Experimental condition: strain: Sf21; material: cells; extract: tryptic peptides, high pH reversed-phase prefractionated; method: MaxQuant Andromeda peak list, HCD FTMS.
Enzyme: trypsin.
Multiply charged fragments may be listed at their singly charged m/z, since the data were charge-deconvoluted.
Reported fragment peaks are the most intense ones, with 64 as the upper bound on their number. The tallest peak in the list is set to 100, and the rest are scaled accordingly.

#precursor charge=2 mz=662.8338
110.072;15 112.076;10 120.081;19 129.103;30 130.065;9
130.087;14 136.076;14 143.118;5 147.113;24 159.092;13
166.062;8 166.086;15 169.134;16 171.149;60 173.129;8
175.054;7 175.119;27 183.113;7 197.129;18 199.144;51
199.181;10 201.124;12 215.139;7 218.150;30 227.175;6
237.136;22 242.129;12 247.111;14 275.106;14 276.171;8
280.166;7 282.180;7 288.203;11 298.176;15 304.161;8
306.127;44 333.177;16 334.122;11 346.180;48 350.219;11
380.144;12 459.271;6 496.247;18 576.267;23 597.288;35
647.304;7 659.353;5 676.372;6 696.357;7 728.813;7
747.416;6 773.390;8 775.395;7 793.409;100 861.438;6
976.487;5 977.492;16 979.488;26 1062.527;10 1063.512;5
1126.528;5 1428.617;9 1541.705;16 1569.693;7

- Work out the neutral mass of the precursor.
  1323.653 Da. Working: subtract the proton mass 1.00728 from the m/z, then multiply by 2.

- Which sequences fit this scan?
  VVM[+15.9949]WPVTYDAK (0.99)

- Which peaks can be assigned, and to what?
  y7 793.409, a2 171.149, b2 199.144, b3 346.180, int M[+15.9949]W-CO 306.127, y5 597.288, y2 218.150, y1-H2O 129.103, y8 979.488, y1 147.113, int PVTYD 576.267, int PV 197.129, y3 333.177, int PV-CO 169.134, int PVT 298.176, int VM[+15.9949] 247.111, immonium Y 136.076, y1-NH3 130.087, immonium W 159.092, y2-NH3 201.124, int TYD 380.144, int M[+15.9949]W 334.122, y9-CH4SO 1062.527, b3-CH4SO 282.180, int PVT-H2O 280.166, y6 696.357, y7-H2O 775.395, int PVTYDA 647.304, y9 1126.528